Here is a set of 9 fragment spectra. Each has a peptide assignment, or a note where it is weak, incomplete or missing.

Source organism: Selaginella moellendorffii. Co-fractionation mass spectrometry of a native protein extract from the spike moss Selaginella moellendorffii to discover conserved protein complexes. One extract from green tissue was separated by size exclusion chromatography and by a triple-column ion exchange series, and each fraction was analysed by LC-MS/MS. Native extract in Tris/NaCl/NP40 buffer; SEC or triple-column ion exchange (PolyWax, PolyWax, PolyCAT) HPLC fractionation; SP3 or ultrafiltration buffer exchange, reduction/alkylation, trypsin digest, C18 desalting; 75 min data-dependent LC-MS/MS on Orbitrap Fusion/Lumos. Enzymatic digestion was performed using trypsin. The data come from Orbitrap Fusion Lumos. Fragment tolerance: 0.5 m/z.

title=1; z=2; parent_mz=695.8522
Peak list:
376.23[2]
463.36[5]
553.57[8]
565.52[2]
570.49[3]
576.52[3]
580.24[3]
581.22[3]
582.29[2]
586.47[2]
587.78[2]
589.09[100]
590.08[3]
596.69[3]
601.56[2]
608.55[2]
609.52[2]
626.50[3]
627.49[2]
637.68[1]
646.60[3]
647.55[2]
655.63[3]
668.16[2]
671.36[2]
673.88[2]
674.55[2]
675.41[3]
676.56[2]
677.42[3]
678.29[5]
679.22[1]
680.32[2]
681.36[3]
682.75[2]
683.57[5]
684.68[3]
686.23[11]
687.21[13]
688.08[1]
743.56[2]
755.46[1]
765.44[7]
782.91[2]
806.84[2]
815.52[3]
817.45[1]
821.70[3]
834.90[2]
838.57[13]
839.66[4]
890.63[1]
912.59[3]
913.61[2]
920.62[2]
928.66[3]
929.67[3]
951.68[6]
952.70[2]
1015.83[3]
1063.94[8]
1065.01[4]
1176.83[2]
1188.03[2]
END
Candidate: VDPQLFDISGGSR
Confidence in the match: firm, 99%
Alternative assignments: -
Fragment annotation: y4 = 376.23; y5 = 463.36; b5 = 553.57; y6 = 576.52; y11(2+) = 589.09; y12(2+) = 646.60; y7-NH3 = 674.55; b6-NH3 = 683.57; parent-H2O(2+) = 687.21; b7 = 815.52; y8 = 838.57; y8+i = 839.66; b8 = 928.66; y9 = 951.68; y9+i = 952.70

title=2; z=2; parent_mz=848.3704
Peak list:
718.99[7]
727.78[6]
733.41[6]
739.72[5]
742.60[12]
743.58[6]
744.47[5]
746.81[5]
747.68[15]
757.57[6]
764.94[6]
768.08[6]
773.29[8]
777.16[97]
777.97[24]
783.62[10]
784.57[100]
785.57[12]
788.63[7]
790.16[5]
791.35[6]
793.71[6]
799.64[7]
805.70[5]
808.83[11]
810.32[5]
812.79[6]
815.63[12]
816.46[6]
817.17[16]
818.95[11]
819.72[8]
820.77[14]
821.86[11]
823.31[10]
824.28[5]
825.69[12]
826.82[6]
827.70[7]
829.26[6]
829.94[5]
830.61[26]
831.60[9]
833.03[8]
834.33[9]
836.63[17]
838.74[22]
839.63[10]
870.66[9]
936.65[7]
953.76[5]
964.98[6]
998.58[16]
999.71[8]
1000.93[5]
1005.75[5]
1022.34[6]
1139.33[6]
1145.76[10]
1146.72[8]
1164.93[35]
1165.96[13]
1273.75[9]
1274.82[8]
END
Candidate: NSGYGAFQQGEFM(ox)SR via the M+1 peak
Confidence in the match: tentative, 45%
Alternative assignments: -
Fragment annotation: y6 = 742.60; y6+i = 743.58; y13(2+) = 747.68; b8 = 825.69; b8+i = 826.82; y7 = 870.66; b9-NH3 = 936.65; b9 = 953.76; y8 = 998.58; y8+i = 999.71; y9 = 1145.76; y9+i = 1146.72; y11 = 1273.75; y11+i = 1274.82

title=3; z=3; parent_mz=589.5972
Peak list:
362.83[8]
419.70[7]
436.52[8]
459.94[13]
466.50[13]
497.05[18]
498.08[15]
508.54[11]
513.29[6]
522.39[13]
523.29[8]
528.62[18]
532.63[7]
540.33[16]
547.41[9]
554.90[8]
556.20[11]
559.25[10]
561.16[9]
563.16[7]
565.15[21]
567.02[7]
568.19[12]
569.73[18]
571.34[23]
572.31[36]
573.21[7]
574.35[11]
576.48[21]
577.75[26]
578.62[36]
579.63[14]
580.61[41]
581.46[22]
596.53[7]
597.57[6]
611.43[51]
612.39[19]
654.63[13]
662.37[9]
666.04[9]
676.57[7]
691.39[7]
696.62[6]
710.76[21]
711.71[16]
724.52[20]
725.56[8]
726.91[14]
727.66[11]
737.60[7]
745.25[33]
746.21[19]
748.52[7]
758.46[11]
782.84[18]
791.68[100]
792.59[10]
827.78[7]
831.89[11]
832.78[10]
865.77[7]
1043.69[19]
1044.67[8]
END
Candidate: NAEEAHEDFIAW(diox)FR
Confidence in the match: good, 85%
Alternative assignments: -
Fragment annotation: y5(2+) = 362.83; b9-H2O(2+) = 513.29; b9(2+) or y3-H2O = 522.39; y3 = 540.33; b10(2+) = 578.62; y4 = 611.43; y4+i = 612.39; y10(2+) = 662.37; y5 = 724.52; y5+i = 725.56; y11(2+) = 726.91; y12(2+) = 791.68; b9 = 1043.69; b9+i = 1044.67

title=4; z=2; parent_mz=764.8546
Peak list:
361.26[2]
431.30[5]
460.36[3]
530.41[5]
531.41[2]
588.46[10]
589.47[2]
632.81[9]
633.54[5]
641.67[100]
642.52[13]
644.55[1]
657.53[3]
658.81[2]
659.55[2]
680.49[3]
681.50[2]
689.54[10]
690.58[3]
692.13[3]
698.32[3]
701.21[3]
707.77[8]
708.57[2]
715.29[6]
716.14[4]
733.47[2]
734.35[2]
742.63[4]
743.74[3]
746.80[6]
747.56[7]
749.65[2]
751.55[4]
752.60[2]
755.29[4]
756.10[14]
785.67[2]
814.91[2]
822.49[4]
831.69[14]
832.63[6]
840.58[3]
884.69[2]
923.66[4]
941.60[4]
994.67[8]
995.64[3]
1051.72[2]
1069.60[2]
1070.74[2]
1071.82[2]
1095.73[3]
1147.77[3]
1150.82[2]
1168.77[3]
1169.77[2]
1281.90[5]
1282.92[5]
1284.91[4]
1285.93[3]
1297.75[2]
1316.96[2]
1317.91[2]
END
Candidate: GASW(diox)TYAATGAVEGR
Confidence in the match: good, 85%
Alternative assignments: -
Fragment annotation: y3 = 361.26; y4 = 460.36; y6 = 588.46; y6+i = 589.47; y12(2+) = 657.53; b6-H2O = 680.49; b6-H2O+i = 681.50; y7 = 689.54; y7+i = 690.58; b6 = 698.32; y8-H2O = 742.63; b7-H2O = 751.55; b7-H2O+i = 752.60; parent-H2O(2+) = 756.10; b8-H2O = 822.49; y9 = 831.69; y9+i = 832.63; b8 = 840.58; b9-H2O = 923.66; b9 = 941.60; y10 = 994.67; y10+i = 995.64; b11-H2O = 1051.72; b11 = 1069.60; y11 = 1095.73; b12-H2O = 1150.82; b12 = 1168.77; b12+i = 1169.77; b13 = 1297.75

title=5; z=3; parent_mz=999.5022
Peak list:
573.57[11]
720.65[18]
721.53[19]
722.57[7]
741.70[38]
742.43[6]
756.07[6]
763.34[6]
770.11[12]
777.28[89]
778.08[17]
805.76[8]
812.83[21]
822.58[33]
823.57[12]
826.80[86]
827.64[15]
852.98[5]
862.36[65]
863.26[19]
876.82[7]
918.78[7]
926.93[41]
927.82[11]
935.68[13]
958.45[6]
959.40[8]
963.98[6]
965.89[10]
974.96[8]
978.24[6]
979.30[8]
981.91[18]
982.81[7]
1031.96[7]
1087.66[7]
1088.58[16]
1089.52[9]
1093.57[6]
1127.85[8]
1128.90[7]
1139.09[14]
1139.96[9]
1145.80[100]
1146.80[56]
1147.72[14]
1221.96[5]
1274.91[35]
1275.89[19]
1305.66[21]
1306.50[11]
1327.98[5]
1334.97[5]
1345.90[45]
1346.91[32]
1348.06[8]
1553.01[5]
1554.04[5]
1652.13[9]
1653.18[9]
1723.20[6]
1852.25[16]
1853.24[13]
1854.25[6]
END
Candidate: IVLAASGVDHEELM(ox)AVAEPLLTDW(diox)PSGK
Confidence in the match: speculative, 35%
Alternative assignments: -
Fragment annotation: y10(2+) = 573.57; y6 = 721.53; y6+i = 722.57; b14(2+) = 741.70; b15(2+) = 777.28; y7 = 822.58; y7+i = 823.57; b16(2+) = 826.80; b17(2+) = 862.36; b18(2+) = 926.93; y8 = 935.68; b19(2+) = 974.96; b20(2+) = 1031.96; y10-H2O = 1127.85; y10-H2O+i = 1128.90; b22(2+) = 1139.09; y10 = 1145.80; y10+i = 1146.80; y11 = 1274.91; y11+i = 1275.89; b13 = 1334.97; y12 = 1345.90; y12+i = 1346.91; b15 = 1553.01; b15+i = 1554.04; b16 = 1652.13; b16+i = 1653.18; b17 = 1723.20; b18 = 1852.25; b18+i = 1853.24

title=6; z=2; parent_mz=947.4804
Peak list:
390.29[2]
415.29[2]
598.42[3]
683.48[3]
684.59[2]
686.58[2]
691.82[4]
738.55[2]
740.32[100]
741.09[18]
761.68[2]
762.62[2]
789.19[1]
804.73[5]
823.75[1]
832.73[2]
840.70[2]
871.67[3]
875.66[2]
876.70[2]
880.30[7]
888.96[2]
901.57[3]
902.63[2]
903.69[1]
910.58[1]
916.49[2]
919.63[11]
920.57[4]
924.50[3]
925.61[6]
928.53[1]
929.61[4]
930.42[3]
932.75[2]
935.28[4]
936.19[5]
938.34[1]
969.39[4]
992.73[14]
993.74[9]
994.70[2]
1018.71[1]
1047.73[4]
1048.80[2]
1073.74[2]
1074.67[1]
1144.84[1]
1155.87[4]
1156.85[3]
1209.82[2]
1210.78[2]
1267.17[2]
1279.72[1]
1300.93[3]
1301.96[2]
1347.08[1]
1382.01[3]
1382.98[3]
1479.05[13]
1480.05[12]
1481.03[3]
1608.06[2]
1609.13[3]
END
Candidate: WVEPPEYPVIYEFPK via the M+1 peak
Confidence in the match: tentative, 55%
Alternative assignments: -
Fragment annotation: y5 = 683.48; y5+i = 684.59; b6 = 738.55; y12(2+) = 740.32; y13(2+) = 804.73; b7 = 901.57; b7+i = 902.63; y8 = 992.73; y8+i = 993.74; y9 = 1155.87; y9+i = 1156.85; y12 = 1479.05; y12+i = 1480.05

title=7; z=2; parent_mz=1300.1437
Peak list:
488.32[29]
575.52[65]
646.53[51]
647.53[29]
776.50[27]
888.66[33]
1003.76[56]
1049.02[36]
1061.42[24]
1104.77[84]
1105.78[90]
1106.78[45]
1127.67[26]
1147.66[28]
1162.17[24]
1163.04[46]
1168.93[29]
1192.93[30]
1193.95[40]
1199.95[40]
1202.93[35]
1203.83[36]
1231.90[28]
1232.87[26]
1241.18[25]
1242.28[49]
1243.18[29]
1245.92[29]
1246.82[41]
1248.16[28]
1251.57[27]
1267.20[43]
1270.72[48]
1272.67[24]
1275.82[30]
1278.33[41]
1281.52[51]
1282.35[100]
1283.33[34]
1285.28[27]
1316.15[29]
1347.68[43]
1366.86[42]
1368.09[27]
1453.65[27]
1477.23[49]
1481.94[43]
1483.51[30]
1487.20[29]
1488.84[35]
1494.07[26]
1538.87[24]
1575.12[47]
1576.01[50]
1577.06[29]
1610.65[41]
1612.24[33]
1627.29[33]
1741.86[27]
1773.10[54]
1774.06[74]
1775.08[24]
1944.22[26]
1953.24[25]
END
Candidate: SLIQVNGLYEN(deam)YVSELEASPSER via the M+1 peak
Confidence in the match: tentative, 55%
Alternative assignments: SLIQVNGLYENYVSELEASPSER via the M+2 peak (speculative, 15%)
Fragment annotation under the best match: y4 = 488.32; y5 = 575.52; y6 = 646.53; y8 = 888.66; y10 = 1104.77; y21(2+) = 1199.95; y11 = 1203.83; b11 = 1232.87; y12 = 1366.86; y13 = 1481.94; y15 = 1774.06; y15+i = 1775.08; y17 = 1944.22; b17 = 1953.24

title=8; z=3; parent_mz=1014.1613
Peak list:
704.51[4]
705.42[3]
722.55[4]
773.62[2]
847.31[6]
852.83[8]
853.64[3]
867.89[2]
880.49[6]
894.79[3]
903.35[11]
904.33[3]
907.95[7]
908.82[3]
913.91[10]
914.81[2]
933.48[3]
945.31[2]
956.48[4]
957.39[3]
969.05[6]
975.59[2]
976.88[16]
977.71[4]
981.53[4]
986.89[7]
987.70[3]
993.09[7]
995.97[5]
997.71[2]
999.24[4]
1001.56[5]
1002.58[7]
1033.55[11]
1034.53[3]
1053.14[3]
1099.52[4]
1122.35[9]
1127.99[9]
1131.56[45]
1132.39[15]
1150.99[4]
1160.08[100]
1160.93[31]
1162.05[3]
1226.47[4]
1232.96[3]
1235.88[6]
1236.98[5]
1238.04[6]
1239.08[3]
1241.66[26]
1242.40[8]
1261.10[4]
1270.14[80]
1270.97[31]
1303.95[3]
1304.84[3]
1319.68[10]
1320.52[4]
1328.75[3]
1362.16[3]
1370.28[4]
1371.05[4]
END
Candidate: WDTVGYGPVLM(ox)TPSFHPGQ(deam)YASVVTWK
Confidence in the match: tentative, 55%
Alternative assignments: -
Fragment annotation: y15(2+) = 852.83; y16(2+) or b16(2+) = 903.35; y25(3+) = 913.91; b9 = 975.59; y17(2+) = 976.88; y18(2+) = 1033.55; y20(2+) = 1131.56; y21(2+) = 1160.08; y22(2+) = 1241.66; y23(2+) = 1270.14; y24(2+) = 1319.68; y25(2+) = 1370.28

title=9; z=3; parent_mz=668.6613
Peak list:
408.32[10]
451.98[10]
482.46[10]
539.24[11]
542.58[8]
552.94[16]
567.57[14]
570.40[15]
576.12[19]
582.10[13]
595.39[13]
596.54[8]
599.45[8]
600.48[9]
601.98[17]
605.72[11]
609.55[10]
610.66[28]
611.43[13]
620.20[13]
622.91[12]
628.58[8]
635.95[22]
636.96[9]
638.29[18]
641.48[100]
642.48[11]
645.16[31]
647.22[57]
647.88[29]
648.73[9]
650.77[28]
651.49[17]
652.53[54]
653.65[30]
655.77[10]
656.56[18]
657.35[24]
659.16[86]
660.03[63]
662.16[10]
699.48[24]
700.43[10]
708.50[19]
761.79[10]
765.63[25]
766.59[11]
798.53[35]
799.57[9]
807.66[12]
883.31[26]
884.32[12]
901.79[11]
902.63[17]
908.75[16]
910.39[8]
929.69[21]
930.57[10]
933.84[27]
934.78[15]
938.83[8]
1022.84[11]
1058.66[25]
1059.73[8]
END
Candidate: HTDVM(ox)DAITTHLGIGSYR via the M+1 peak
Confidence in the match: firm, 99%
Alternative assignments: -
Fragment annotation: y10(2+) = 552.94; y5 = 595.39; y11(2+) = 609.55; y12(2+) = 645.16; y6 = 652.53; y6+i = 653.65; y8 = 902.63